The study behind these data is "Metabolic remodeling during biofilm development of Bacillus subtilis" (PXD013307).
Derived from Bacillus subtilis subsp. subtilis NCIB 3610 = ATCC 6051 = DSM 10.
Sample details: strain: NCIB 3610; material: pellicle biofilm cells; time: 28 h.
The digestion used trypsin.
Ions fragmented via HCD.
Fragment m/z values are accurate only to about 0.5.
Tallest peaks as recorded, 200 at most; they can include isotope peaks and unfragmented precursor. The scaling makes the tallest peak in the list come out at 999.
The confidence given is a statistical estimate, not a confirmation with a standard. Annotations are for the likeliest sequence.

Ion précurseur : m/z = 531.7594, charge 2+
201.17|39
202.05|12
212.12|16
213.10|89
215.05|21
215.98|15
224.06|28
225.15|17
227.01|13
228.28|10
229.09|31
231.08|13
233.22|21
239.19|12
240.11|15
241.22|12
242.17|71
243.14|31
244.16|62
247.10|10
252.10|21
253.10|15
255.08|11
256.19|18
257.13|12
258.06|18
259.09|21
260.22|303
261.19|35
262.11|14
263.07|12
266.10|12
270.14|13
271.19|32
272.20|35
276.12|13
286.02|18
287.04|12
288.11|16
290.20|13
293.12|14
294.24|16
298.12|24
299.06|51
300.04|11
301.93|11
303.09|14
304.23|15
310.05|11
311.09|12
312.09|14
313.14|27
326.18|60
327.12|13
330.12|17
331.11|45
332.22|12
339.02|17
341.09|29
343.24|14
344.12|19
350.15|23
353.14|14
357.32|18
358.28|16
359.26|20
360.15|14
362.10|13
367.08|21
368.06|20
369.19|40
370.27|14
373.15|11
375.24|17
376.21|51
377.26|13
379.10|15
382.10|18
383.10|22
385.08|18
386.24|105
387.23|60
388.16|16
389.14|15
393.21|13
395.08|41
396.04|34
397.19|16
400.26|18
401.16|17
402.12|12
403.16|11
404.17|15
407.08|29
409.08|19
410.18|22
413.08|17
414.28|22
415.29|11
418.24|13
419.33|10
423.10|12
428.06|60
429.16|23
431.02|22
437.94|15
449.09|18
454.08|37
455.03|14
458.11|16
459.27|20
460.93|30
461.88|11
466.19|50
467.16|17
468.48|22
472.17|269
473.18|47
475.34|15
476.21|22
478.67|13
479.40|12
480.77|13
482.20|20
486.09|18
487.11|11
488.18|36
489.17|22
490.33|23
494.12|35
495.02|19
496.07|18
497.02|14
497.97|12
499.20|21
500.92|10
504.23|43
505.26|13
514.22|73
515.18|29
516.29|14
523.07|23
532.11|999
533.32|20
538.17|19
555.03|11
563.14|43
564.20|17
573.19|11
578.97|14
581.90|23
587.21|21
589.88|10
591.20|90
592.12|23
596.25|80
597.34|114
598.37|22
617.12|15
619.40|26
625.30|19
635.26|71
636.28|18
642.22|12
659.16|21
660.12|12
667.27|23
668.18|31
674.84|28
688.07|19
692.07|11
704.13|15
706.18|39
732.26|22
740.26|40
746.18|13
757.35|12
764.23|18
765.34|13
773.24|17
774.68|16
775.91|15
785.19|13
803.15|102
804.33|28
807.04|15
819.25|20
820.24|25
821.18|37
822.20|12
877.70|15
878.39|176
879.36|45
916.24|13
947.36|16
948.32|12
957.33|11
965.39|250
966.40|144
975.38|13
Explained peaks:
y2 260.22
y3 375.24
y4 472.17
y5 635.26
y8 878.39
y9 965.39
b4 299.06
b5 428.06
b6 591.20
b8 803.15
b3-H2O 224.06
b6-H2O 573.19
a6 563.14
b5 isotope 429.16
y4 isotope 473.18
b6 isotope 592.12
y5 isotope 636.28
y8 isotope 879.36
y9 isotope 966.40
Candidate: PSGGEYPDIK
Match probability: 0.99
Elemental formula: C47H71N11O17
Calculated monoisotopic mass: 1061.5029 Da
Precursor error: +1.2 ppm
Matched intensity: 26%
Cleavages seen: 7 of 9
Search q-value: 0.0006
Organism: Bacillus subtilis
Precursor neutral mass: 1061.504 Da
Order not shown by the fragments: I9-K10